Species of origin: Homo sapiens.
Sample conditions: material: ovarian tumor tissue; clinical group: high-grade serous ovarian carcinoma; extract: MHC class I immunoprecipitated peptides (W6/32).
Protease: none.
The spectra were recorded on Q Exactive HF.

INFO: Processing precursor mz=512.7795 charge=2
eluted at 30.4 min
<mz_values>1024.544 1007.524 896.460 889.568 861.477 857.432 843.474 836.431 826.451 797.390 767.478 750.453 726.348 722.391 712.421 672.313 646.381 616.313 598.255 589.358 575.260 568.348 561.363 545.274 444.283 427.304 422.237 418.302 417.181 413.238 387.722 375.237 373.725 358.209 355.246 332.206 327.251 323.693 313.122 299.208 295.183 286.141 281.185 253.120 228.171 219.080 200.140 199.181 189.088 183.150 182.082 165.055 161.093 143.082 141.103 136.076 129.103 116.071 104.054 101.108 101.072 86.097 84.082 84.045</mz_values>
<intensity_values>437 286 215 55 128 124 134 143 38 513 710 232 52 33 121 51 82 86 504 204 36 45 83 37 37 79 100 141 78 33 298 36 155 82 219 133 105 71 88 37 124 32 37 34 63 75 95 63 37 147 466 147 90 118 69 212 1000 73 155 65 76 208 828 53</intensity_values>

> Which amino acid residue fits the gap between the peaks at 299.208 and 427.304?
The gap is 128.096, which matches lysine (K), residue mass 128.095.

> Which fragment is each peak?
y(1) (182.082); y(2) (313.122); y(5) (598.255); y(6) (726.348); y(7) (797.390); y(8) (896.460); b(2) (228.171); b(3) (299.208); b(4) (427.304); b(8) (843.474); b(8)^2+ (422.237); b(8)-NH3 (826.451); b(8)-H2O^2+ (413.238); a(1) (101.108); internal PTS (286.141); internal PTSM (417.181); imm K-NH3 (84.082); imm M (104.054); imm Y (136.076)

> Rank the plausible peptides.
KVAKPTSMY
Conf.: firm, 99%
Probably co-isolated: RVVPHGQSF, 2+, precursor 513.78. Ions: y(2) (253.120); b(3) (355.246); y(5) (575.260); b(5) (589.358); b(6) (646.381); y(6) (672.313)